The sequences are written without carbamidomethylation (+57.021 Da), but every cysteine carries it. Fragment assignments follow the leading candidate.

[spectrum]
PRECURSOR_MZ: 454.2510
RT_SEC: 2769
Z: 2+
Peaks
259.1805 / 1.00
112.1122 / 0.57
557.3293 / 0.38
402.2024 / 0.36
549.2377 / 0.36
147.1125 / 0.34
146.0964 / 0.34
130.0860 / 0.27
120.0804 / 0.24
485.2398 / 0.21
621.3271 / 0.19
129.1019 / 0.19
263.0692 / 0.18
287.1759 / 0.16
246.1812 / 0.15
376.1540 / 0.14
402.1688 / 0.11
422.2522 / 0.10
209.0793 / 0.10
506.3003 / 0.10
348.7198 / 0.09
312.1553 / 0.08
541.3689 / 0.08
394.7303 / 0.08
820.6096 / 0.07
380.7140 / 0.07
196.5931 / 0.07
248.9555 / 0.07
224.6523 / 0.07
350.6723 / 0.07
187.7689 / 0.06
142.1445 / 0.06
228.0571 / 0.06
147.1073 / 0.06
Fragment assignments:
  120.0804 imm. F
  129.1019 y1-H2O
  130.0860 y1-NH3
  146.0964 a1
  147.1125 y1
  246.1812 y2
  259.1805 a2
  263.0692 int(DM(+15.99))
  287.1759 b2
  376.1540 int(LDM(+15.99))
  402.2024 b3
  422.2522 precursor-CH4SO++
  485.2398 b4-CH4SO
  506.3003 y4
  549.2377 b4
  557.3293 y5-CH4SO
  621.3271 y5
Match: (+26.02)-FLDM(+15.99)LVK
Confidence in the match: high
Modified residues: an acetaldehyde adduct on the N-terminus and oxidation on M4; Calculated monoisotopic mass: 906.4885 Da; Cleavages seen: 5 of 6; Neutral mass: 906.487 Da; Order not shown by the fragments: F1-L2

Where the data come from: Proteins were proteolysed with trypsin. Acquired on Q Exactive.